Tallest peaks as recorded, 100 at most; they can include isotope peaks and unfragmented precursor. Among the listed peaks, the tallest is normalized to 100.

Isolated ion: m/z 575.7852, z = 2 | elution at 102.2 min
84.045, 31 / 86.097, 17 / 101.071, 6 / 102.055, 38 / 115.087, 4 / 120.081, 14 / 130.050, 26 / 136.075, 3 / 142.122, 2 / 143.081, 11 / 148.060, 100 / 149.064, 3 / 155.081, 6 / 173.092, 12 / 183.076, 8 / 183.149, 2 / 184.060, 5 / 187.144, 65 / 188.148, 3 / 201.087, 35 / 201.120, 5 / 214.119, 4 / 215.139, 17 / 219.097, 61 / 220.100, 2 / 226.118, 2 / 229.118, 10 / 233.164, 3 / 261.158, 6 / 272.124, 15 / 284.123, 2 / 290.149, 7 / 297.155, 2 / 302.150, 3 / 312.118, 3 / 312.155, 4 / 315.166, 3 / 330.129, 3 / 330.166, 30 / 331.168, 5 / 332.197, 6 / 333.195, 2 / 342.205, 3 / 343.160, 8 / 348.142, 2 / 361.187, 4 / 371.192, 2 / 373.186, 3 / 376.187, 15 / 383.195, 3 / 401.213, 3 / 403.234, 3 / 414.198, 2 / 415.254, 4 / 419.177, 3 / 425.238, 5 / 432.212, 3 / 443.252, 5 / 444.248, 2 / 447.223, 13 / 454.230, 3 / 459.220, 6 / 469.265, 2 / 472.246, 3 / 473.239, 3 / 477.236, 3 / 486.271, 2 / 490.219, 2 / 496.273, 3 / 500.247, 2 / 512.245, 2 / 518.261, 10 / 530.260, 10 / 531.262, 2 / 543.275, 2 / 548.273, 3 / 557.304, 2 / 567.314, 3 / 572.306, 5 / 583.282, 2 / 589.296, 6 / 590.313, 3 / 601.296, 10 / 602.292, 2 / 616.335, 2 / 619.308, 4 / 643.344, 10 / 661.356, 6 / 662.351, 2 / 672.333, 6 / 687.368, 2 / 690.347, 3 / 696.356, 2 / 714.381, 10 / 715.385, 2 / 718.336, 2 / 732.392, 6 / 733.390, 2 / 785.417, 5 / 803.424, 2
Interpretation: TIDLFAAAEAE [99%]
Modifications: none; Elemental formula: C51H79N11O19; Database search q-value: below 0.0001; Organism: Streptococcus mutans; Precursor neutral mass: 1149.556 Da; Order not fixed by the main ion series: T1-I2
Ions assigned: 84.045 = immonium E-H2O; 86.097 = immonium L/I; 102.055 = immonium E; 115.087 = int AA-CO; 120.081 = immonium F; 130.050 = y(1)-H2O; 143.081 = int AA; 148.060 = y(1); 149.064 = y(1) isotope; 187.144 = a(2); 188.148 = a(2) isotope; 201.087 = y(2)-H2O; 214.119 = int AAA; 215.139 = b(2); 219.097 = y(2); 220.100 = y(2) isotope; 229.118 = int ID; 233.164 = int LF-CO; 261.158 = int LF; 272.124 = int AAE; 290.149 = int FAA; 312.155 = b(3)-H2O; 330.129 = y(3)-H2O; 330.166 = b(3); 331.168 = b(3) isotope; 332.197 = int LFA; 342.205 = int IDL; 343.160 = int AAAE; 348.142 = y(3); 361.187 = int FAAA; 376.187 = int DLF; 403.234 = int LFAA; 415.254 = a(4); 419.177 = y(4); 425.238 = b(4)-H2O; 443.252 = b(4); 447.223 = int DLFA; 490.219 = y(5); 572.306 = b(5)-H2O; 590.313 = b(5); 643.344 = b(6)-H2O; 661.356 = b(6); 714.381 = b(7)-H2O; 715.385 = b(7)-H2O isotope; 732.392 = b(7); 733.390 = b(7) isotope; 785.417 = b(8)-H2O; 803.424 = b(8)

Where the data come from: The specimen is from Streptococcus mutans serotype C. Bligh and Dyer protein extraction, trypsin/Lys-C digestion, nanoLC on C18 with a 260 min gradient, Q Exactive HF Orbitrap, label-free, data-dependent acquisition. Experimental condition: material: cytoplasmic membrane; medium: Terleckyj defined medium; genotype: srtA deletion. Enzyme: trypsin. Acquisition instrument: Q Exactive HF.